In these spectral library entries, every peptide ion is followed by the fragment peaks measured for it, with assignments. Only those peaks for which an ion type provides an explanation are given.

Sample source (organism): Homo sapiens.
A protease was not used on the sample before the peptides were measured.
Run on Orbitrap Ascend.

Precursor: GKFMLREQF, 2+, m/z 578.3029
mz:120.081 int:83 <imm. F>, mz:169.097 int:31 <b2-NH3>, mz:186.124 int:188 <b2>, mz:276.134 int:20 <y2-H2O>,
mz:277.119 int:21 <y2-NH3>, mz:315.182 int:55 <b3-H2O>, mz:333.192 int:74 <b3>, mz:464.233 int:32 <b4>,
mz:549.794 int:34 <y8++>, mz:692.374 int:187 <y5>, mz:823.413 int:416 <y6>, mz:862.460 int:86 <b7>,
mz:953.455 int:22 <y7-NH3>, mz:970.482 int:1000 <y7>, mz:990.523 int:78 <b8>
Reliability: 99%

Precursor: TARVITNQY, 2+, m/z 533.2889
mz:136.076 int:344 <imm. Y>, mz:145.098 int:51 <a2>, mz:182.081 int:277 <y1>, mz:216.098 int:55 <TN internal>,
mz:243.109 int:56 <NQ internal>, mz:292.130 int:155 <y2-H2O>, mz:293.114 int:196 <y2-NH3>, mz:310.140 int:46 <y2>,
mz:312.695 int:43 <b6-H2O++>, mz:329.194 int:117 <b3>, mz:369.716 int:67 <b7-H2O++>, mz:400.267 int:43 <a4>,
mz:407.157 int:50 <y3-NH3>, mz:411.236 int:65 <b4-NH3>, mz:428.262 int:161 <b4>, mz:513.352 int:148 <a5>,
mz:523.338 int:42 <b5-H2O>, mz:541.347 int:699 <b5>, mz:624.385 int:178 <b6-H2O>, mz:642.394 int:354 <b6>,
mz:728.443 int:95 <a7>, mz:739.415 int:42 <b7-NH3>, mz:756.438 int:1000 <b7>, mz:856.502 int:204 <a8>,
mz:866.488 int:94 <b8-H2O>, mz:884.497 int:730 <b8>
Reliability: 99%

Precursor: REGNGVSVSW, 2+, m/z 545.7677
mz:205.097 int:451 <y1>, mz:244.130 int:104 <GVS internal>, mz:292.129 int:957 <y2>, mz:514.238 int:132 <b5>,
mz:613.307 int:328 <b6>, mz:682.327 int:414 <b7-H2O>, mz:700.342 int:371 <b7>, mz:771.415 int:683 <a8>,
mz:799.409 int:1000 <b8>, mz:858.440 int:288 <a9>, mz:868.433 int:194 <b9-H2O>, mz:886.440 int:868 <b9>
Reliability: 99%

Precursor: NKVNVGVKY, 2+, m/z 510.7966
mz:136.076 int:307 <imm. Y>, mz:182.082 int:138 <y1>, mz:226.119 int:92 <b2-NH3>, mz:243.146 int:61 <b2>,
mz:310.177 int:126 <y2>, mz:324.205 int:36 <b3-H2O>, mz:325.188 int:40 <b3-NH3>, mz:342.214 int:73 <b3>,
mz:420.260 int:37 <b8++>, mz:502.283 int:68 <precursor-NH3++>, mz:679.376 int:118 <y6>, mz:694.389 int:34 <b7-NH3>,
mz:711.418 int:130 <b7>, mz:778.445 int:304 <y7>, mz:811.516 int:226 <a8>, mz:839.516 int:33 <b8>,
mz:1020.581 int:1000 <precursor>
Reliability: 99%

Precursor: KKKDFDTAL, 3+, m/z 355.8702
mz:120.081 int:920 <imm. F>, mz:129.102 int:531 <b2++>, mz:132.102 int:1000 <y1>, mz:257.197 int:96 <b2>,
mz:350.195 int:95 <precursor-NH3+++>, mz:372.707 int:92 <b6-H2O++>, mz:373.198 int:106 <b6-NH3++>, mz:519.293 int:78 <KKDF internal>,
mz:630.361 int:104 <b5-NH3>, mz:647.388 int:312 <b5>, mz:744.407 int:117 <b6-H2O>, mz:762.420 int:407 <b6>,
mz:845.456 int:585 <b7-H2O>, mz:863.463 int:625 <b7>, mz:906.503 int:396 <a8>, mz:916.489 int:366 <b8-H2O>,
mz:934.502 int:575 <b8>
Reliability: 99%